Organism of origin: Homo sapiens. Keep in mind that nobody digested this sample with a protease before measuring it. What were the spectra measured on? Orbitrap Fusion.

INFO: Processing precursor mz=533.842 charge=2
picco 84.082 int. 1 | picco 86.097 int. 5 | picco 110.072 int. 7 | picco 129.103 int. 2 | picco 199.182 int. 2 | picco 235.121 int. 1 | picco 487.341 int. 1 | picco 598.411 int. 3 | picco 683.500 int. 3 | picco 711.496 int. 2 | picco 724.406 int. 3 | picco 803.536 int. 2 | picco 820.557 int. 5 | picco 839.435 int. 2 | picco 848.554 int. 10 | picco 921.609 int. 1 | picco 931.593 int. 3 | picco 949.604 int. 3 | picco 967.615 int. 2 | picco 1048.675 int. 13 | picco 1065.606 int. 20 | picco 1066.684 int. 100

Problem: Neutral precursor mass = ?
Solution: The m/z less the proton mass (1.00728), all multiplied by 2, is 1065.669 Da.

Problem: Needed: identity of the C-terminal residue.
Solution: Valine (V).

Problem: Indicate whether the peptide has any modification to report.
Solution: None to report.

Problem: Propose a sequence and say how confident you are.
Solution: RILSKLHTV
How sure: 0.98
Other contenders: none

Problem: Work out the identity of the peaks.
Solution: 84.082 [imm K-17], 86.097 [imm L/I], 110.072 [imm H], 598.411 [b5], 711.496 [b6], 820.557 [a7], 848.554 [b7], 931.593 [b8-18], 949.604 [b8]

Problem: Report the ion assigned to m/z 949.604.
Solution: Peak at m/z 949.604, assigned b8: the first 8 residues (RILSKLHT), charge 1+.

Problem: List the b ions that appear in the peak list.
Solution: b5, b6, b7 and b8.

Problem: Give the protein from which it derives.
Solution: Putative PIP5K1A and PSMD4-like protein (PIPSL, A2A3N6), residues 555 to 563; it is shared, with other genes numbering 1.